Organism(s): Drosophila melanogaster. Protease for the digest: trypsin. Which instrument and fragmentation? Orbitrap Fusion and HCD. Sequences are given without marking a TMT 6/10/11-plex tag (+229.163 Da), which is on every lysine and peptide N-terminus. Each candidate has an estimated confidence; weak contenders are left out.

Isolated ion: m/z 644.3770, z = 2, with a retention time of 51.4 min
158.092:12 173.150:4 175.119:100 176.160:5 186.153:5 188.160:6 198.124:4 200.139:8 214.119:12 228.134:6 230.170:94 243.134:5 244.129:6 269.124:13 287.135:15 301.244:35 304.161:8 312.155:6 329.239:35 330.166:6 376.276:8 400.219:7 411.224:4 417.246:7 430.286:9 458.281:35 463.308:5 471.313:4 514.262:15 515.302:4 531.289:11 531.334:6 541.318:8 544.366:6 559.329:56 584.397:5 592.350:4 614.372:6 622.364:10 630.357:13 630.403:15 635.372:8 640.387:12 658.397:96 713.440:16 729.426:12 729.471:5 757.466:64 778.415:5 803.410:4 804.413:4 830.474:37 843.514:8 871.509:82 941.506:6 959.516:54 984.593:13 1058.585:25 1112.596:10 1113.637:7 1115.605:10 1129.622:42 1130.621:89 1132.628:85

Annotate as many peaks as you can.
mz,ion
158.092,y1-NH3
175.119,y1
200.139,internal NI-CO
214.119,internal VN
228.134,internal NI
230.170,intact tag
243.134,internal IE
287.135,y2-NH3
301.244,a1
304.161,y2
312.155,internal ETV-H2O
329.239,b1
330.166,internal ETV
400.219,y3-NH3
417.246,y3
430.286,a2
458.281,b2
514.262,y4-NH3
531.289,y4
531.334,a3
541.318,b3-H2O
559.329,b3
630.357,y5
630.403,a4
635.372,p-H2O(2+)
640.387,b4-H2O
658.397,b4
729.426,y6
729.471,a5
757.466,b5
830.474,y7
843.514,a6
871.509,b6
941.506,y8-H2O
959.516,y8
984.593,b7
1113.637,b8

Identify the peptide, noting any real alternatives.
VETVVNIER (confidence 99%)